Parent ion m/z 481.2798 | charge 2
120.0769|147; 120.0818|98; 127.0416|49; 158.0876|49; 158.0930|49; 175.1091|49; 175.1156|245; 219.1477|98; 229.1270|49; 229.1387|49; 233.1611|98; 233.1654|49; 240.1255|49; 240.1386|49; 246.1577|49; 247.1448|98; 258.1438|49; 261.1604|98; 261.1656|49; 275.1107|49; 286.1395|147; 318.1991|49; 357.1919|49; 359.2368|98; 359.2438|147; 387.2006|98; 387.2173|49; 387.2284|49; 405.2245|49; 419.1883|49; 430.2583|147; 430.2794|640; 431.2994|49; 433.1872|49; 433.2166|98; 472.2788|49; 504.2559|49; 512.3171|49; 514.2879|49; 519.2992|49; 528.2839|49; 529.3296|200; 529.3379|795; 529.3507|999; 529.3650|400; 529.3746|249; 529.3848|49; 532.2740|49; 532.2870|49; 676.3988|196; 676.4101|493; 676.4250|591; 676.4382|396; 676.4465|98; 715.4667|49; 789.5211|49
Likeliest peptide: GDLFVALAR 0.99
Formula: C44H72N12O12 | Monoisotopic mass: 960.5393 Da | Precursor mass error: +6.0 ppm | Share of listed intensity explained: 38% | Protein: Uncharacterized protein (CHLRE_07g338050v5, A8JCE9) | Location: 237-245
Peak assignments:
* 120.0818 = imm F
* 158.0930 = y1-NH3
* 175.1156 = y1
* 229.1270 = y2-NH3
* 246.1577 = y2
* 258.1438 = a3
* 286.1395 = b3
* 359.2368 = y3
* 430.2794 = y4
* 433.2166 = b4
* 472.2788 = p-H2O++
* 512.3171 = y5-NH3
* 529.3507 = y5
* 532.2740 = b5
* 676.4101 = y6

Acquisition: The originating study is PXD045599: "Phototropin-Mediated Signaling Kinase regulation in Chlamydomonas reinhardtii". The material is from Chlamydomonas reinhardtii. Cleavage enzyme: trypsin. Instrument | TripleTOF 5600.